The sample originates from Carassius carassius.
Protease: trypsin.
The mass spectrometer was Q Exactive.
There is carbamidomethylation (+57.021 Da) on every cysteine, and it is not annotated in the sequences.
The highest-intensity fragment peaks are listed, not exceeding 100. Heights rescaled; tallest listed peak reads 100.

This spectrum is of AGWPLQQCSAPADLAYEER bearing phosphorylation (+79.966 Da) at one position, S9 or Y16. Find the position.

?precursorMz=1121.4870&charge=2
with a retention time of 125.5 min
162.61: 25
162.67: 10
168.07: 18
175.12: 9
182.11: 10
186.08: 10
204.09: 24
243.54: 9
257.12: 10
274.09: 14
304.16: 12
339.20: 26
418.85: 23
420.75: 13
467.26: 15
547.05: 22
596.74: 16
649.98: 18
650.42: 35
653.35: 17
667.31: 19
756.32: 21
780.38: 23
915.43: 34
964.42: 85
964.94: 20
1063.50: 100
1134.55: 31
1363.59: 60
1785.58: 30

y(6) at 780.38, y(9) at 1063.50 and y(10) at 1134.55 can be explained by S9 but not by Y16. AGWPLQQCS[Phospho]APADLAYEER, modified at S9.

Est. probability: 99%
Assigned peaks: y(1) at 175.12, y(2) at 304.16, y(5) at 667.31, y(6) at 780.38, y(9) at 1063.50, y(10) at 1134.55, y(16)++ at 964.42, b(6) at 653.35, y(12)-H3PO4 at 1363.59, y(16)-H3PO4++ at 915.43, int. QQ at 257.12, int. PLQ at 339.20, int. PLQQ at 467.26